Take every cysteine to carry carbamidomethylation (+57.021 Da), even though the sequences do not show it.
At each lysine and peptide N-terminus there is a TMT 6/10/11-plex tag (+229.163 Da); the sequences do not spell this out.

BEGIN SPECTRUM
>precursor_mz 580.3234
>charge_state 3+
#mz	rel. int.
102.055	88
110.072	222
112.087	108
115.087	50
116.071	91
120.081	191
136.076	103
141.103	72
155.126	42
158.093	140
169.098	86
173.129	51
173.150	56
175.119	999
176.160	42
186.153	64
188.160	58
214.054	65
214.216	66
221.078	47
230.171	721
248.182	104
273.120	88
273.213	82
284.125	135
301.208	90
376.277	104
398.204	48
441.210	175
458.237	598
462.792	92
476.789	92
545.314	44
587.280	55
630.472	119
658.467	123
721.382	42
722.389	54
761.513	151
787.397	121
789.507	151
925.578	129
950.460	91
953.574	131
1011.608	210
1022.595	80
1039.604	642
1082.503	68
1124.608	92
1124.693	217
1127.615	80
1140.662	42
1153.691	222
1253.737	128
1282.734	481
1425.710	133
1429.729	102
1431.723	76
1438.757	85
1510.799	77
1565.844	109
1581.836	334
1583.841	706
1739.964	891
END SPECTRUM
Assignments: 175.119 is y1+ +R | 458.237 is y4+ +PAD | 587.280 is y5+ +E | 787.397 is y7+ +SI | 950.460 is y8+ +Y | 1438.757 is y10+ +KM | 301.208 is b1+ +A | 658.467 is b2+ +K | 789.507 is b3+ +M | 476.789 is b4++ +Y | 1039.604 is b5+ +S | 158.093 is y1-NH3+ | 273.120 is y2-NH3+ | 441.210 is y4-NH3+ | 273.213 is a1+ | 630.472 is a2+ | 761.513 is a3+ | 1011.608 is a5+ | 284.125 is PAD internal | 102.055 is Imm-E | 112.087 is Imm-R-NH3 | 136.076 is Imm-Y | 230.171 is cleaved tag
Match: AKMYSIEPADR
Confidence in the match: 99%
Modifications: only the fixed ones; Theoretical neutral mass: 1737.9489 Da; Intensity explained: 47%; Bonds covered: 8 of 10; From protein: Ubiquitin-like modifier-activating enzyme 6 (UBA6, A0AVT1); Neutral mass: 1737.948 Da

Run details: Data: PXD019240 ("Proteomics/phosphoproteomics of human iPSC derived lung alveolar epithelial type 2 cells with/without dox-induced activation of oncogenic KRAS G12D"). Sampled organism(s): Homo sapiens. The digesting enzyme was trypsin. Tandem mass spectra were obtained on Q Exactive HF-X. Peaks come from MaxQuant's processed lists, in which most multiply charged fragments are given as 1+.